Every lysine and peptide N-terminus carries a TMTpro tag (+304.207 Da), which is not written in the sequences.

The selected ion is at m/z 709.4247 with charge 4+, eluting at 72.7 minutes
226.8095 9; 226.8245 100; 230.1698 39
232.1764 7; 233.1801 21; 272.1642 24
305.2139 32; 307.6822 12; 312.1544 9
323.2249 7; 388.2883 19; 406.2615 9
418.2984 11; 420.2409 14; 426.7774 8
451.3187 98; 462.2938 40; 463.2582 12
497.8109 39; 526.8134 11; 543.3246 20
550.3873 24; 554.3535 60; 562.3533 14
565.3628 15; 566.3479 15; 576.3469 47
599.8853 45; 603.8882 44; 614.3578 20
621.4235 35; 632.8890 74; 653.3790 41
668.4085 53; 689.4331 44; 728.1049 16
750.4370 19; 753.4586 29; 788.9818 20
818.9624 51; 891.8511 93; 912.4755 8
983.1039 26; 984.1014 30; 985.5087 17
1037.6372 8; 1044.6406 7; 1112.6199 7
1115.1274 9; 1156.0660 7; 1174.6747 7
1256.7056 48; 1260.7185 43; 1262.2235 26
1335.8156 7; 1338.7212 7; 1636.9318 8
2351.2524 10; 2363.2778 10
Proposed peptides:
* DKAALVEWDLKSDK 0.99
Chemical formula: C104[13C]28H216N22[15N]8O36; Precursor error: +0.0 ppm; Cleavages seen: 11 of 13; From protein: Dipeptidyl anminopeptidase (Bd2519, Q6MK90); Measured neutral mass: 2833.670 Da
Peak assignments: 305.2139 tag ion, 420.2409 b1, 426.7774 b2++, 451.3187 y1, 462.2938 b3++, 497.8109 b4++, 554.3535 b5++, 566.3479 y2, 599.8853 y5++, 603.8882 b6++, 614.3578 y10+++, 653.3790 y3, 668.4085 b7++, 728.1049 b11+++, 750.4370 y7++, 818.9624 b9++, 1335.8156 b7

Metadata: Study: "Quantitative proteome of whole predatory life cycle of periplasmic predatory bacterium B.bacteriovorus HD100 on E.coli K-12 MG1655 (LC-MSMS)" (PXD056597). In terms of species, the sample is from Bdellovibrio bacteriovorus HD100. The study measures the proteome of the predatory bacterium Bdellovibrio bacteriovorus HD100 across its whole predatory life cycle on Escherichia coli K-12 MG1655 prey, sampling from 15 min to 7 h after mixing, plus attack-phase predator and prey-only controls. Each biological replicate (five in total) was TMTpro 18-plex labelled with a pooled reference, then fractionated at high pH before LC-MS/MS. Recorded for this sample: strain: HD100 and K-12 MG1655; material: cell pellet; genotype: wild type; medium: Ca/HEPES buffer. Cleaved with trypsin. Measured on Orbitrap Fusion Lumos.